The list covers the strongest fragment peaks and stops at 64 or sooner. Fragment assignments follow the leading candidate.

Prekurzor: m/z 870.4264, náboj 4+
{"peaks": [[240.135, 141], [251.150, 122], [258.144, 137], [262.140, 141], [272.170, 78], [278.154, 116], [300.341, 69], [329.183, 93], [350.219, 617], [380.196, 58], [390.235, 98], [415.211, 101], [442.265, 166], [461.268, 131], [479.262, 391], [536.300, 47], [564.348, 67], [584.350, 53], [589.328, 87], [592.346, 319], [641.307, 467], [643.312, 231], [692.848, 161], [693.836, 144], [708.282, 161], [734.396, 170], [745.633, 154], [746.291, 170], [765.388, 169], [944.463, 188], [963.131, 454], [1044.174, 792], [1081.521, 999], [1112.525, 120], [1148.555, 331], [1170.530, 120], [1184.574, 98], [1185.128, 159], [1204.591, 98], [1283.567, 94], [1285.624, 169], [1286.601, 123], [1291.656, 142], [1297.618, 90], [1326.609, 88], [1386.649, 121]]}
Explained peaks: 262.140 [y2]; 390.235 [y3]; 461.268 [y4]; 734.396 [y7]; 1148.555 [y11]; 1285.624 [y12]; 643.312 [y12(2+)]; 1386.649 [y13]; 693.836 [y13(2+)]; 1081.521 [y31(3+)]; 350.219 [b3]; 479.262 [b4]; 240.135 [b4(2+)]; 592.346 [b5]; 963.131 [b28(3+)]; 564.348 [a5]; 251.150 [internal-HI]; 258.144 [internal-VTG]; 380.196 [internal-HIE]
Top candidate: VHIEIGPDGRVTGEADVEFATHEDAVAAMAKDK (confidence 0.90)
Mods: none
Formula: C149H236N42O52S
Calculated mass: 3477.6834 Da
Bond coverage: 12 of 32
Species: Mus musculus
Neutral mass: 3477.676 Da
Order not shown by the fragments: V1-H2, G6-A20, E23-V26, D32-K33

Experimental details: Sample: Mus musculus. The study asks how the Xist-binding protein SPEN mediates gene silencing during X-chromosome loss of activity in mouse embryos and embryonic stem cells. Proteomics after GFP-trap pull-down from nuclear extracts was used to identify protein partners of SPEN's SPOC domain. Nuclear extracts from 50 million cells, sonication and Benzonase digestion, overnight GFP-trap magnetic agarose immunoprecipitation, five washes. Sample conditions: material: nuclear extract; extract: GFP-trap immunoprecipitate. Peptides were produced with trypsin as the protease. The measurements used Q Exactive HF-X as the mass spectrometer and HCD for fragmentation.